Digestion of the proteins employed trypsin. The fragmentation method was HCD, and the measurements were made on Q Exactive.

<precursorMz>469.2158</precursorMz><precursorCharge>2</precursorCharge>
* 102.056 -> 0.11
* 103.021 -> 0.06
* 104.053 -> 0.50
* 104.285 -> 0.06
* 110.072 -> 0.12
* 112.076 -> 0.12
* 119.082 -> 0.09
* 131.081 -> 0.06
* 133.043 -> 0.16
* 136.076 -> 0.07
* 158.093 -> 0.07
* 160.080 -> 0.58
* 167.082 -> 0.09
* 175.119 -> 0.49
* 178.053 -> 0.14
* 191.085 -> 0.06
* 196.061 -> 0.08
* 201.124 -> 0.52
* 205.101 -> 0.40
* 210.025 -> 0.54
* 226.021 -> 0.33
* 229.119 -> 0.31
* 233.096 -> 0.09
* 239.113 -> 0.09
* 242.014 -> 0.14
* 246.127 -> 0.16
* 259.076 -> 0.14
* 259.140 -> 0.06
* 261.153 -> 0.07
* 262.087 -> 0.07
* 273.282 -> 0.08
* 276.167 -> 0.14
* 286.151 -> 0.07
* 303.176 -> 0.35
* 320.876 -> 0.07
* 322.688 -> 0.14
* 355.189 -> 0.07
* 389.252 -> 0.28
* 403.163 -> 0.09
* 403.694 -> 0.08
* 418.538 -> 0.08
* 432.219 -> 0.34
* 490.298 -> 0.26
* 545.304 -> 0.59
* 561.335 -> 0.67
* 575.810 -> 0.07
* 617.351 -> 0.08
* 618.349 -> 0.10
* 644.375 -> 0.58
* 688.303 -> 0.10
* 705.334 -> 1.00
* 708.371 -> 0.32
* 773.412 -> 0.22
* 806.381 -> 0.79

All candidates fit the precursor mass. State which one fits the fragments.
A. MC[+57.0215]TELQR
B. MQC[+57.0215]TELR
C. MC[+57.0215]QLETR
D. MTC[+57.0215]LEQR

Best fit: D

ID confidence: 99%
Peak annotations: Imm-E 102.056; Imm-M 104.053; Imm-C(cam) 133.043; y1-NH3 158.093; y1 175.119; a2 205.101; b2 233.096; y2-NH3 286.151; y2 303.176; int C[+57.0215]LE 403.163; y6++ 403.694; y3 432.219; y4 545.304; y5-NH3 688.303; y5 705.334; y6 806.381